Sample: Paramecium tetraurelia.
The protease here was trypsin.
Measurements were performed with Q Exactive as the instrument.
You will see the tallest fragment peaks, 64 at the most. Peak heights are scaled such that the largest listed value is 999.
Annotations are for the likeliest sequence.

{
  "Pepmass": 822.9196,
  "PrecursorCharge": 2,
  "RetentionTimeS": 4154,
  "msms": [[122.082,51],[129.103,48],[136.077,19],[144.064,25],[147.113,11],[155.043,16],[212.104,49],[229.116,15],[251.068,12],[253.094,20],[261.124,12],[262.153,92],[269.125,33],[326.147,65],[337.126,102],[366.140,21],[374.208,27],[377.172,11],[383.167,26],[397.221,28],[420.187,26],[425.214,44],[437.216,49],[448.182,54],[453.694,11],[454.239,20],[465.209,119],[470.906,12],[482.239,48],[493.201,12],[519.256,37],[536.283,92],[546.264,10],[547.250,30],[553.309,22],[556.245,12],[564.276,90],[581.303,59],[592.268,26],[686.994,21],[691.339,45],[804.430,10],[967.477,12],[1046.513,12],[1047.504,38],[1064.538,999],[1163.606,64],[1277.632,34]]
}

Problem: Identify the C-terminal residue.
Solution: Residue: arginine (R).

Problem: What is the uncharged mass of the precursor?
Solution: It is 1643.825 Da, since (m/z − 1.00728) × 2 gives that value.

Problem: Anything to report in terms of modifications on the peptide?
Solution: The answer is no.

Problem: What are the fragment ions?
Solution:
1064.538,y9
465.209,b5-NH3
262.153,y2
564.276,b6-NH3
326.147,internal PNN
1163.606,y10
581.303,b6
212.104,internal PN
482.239,b5
129.103,a2
691.339,y6
425.214,internal PNNV
1047.504,y9-NH3
1277.632,y11
269.125,internal GPN
374.208,internal PYI
592.268,y5
383.167,internal GPNN
553.309,a6
454.239,a5
136.077,imm(Y)
1046.513,y9-H2O
967.477,y8
261.124,internal PY
377.172,y3
804.430,y7

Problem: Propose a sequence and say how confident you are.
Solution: VGPNNVPYIVTNDSR
Confidence: 0.99

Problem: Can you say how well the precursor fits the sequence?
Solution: The theoretical value, m/z 822.9206, yields a relative error of -1.3 ppm.